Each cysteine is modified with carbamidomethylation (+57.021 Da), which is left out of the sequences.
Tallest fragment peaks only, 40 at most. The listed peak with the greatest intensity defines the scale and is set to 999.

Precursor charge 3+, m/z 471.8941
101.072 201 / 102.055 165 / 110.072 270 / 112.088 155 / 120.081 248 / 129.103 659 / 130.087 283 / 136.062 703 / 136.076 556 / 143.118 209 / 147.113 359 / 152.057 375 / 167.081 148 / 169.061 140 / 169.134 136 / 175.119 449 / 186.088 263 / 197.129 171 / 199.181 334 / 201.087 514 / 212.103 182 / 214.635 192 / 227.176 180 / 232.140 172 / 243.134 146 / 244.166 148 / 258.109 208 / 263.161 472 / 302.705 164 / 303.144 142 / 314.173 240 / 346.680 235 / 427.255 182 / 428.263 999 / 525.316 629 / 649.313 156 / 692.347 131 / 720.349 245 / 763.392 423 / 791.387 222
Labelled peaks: y1 = 175.119 | y2 = 232.140 | y4 = 428.263 | y4++ = 214.635 | y5 = 525.316 | y5++ = 263.161 | b2-NH3 = 303.144 | b5-H3PO4 = 649.313 | b6-H3PO4 = 720.349 | b7-H3PO4 = 791.387 | Imm-R-NH3 = 112.088 | Imm-Y = 136.076
Potential peptides:
- YRYPS(ph)AAPPVGR, 0.99
PTMs: phosphorylation on S5; Elemental formula: C61H93N18O19P; Calculated monoisotopic mass: 1412.6602 Da; Precursor mass error: +0.2 ppm; Matched intensity: 37%; Backbone bonds with an ion: 4 of 11; Measured neutral mass: 1412.660 Da; Order not fixed by the main ion series: Y1-A7, P9-V10

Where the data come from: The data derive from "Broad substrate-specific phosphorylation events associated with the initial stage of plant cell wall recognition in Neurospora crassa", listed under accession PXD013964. Derived from Neurospora crassa. Conditions of this sample: strain: FGSC 2489; genotype: wild type; medium: Vogel's salts, pre-grown on 2% sucrose; treatment: no carbon; time: 1 hour; extract: IMAC phosphopeptide enrichment. Spectrometer: Q Exactive.